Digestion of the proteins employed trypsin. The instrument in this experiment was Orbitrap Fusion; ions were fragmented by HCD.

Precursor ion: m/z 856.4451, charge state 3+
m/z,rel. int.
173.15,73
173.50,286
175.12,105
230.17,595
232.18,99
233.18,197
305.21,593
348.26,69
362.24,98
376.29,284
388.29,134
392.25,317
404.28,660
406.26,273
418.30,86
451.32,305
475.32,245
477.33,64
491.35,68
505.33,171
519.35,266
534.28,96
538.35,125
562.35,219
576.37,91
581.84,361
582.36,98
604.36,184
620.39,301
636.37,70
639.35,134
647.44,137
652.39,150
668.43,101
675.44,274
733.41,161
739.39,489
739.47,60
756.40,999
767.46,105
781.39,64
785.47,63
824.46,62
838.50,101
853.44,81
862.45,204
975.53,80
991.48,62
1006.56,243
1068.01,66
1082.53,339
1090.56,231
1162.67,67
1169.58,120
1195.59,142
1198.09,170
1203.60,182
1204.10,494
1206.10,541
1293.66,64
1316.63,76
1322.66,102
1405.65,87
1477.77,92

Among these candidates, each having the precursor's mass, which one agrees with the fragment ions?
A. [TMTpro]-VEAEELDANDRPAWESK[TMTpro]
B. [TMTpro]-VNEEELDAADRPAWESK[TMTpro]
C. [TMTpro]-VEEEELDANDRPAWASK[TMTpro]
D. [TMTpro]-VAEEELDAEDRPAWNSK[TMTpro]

Selected: D, [TMTpro]-VAEEELDAEDRPAWNSK[TMTpro]. A count of matched b and y ions gives 12 for A, 4 for B, 5 for C and 20 for D.

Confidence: 0.99
Annotated peaks: 404.28 b1+, 305.21 tag ion, 739.39 y10++, 581.84 y7++, 1082.53 y16++, 451.32 y1+, 376.29 a1+, 475.32 b2+, 1006.56 y6+, 1090.56 b7+, 862.45 b5+, 604.36 b3+, 733.41 b4+, 652.39 y3+, 639.35 y8++, 538.35 y2+, 1477.77 y10+, 576.37 a3+, 1405.65 b10+, 853.44 y12++, 975.53 b6+, 1162.67 y7+, 781.39 b11++